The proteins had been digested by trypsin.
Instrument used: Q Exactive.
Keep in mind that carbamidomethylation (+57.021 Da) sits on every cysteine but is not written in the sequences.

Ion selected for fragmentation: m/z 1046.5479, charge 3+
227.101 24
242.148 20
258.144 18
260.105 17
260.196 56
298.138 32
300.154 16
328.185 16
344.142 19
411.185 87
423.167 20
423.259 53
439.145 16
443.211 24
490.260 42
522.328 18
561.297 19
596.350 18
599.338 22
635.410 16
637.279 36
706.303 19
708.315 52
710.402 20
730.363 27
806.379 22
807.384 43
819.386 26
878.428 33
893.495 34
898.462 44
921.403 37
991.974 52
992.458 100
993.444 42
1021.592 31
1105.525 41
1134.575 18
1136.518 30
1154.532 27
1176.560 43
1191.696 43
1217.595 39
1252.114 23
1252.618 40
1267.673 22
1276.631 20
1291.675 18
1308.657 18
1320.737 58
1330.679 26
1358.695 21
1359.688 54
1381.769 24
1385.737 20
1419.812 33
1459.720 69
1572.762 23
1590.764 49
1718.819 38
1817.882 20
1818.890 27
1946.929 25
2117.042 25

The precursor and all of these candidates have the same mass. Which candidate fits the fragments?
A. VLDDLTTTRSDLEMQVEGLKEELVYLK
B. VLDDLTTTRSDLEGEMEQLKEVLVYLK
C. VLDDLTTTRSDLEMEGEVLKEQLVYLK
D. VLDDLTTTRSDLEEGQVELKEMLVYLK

It's A: VLDDLTTTRSDLEMQVEGLKEELVYLK.

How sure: very strong, 99%
Explained peaks: {"y2": 260.196, "int(EGL)": 300.154, "b3": 328.185, "int(LDD)": 344.142, "y3": 423.259, "b4": 443.211, "y4": 522.328, "y10²⁺": 596.350, "y5": 635.410, "y12²⁺": 710.402, "b13²⁺": 730.363, "y7": 893.495, "y8": 1021.592, "y10": 1191.696, "b11": 1217.595, "b22²⁺": 1252.114, "b22²⁺+i": 1252.618, "y22²⁺": 1291.675, "b23²⁺": 1308.657, "y11": 1320.737, "b12": 1330.679, "y12": 1419.812, "b13": 1459.720, "b14-H2O": 1572.762, "b14": 1590.764, "b15": 1718.819, "b16": 1817.882, "b16+i": 1818.890, "b17": 1946.929, "b19": 2117.042}
Another precursor seems to contribute: YTAPAVCFMIPPTDPEAVAIADNMASQQK, 3+, precursor 1046.17. Ions: y4 490.260, y5 561.297, y7 806.379, y8 921.403, y10 1105.525, b10 1154.532, y11 1176.560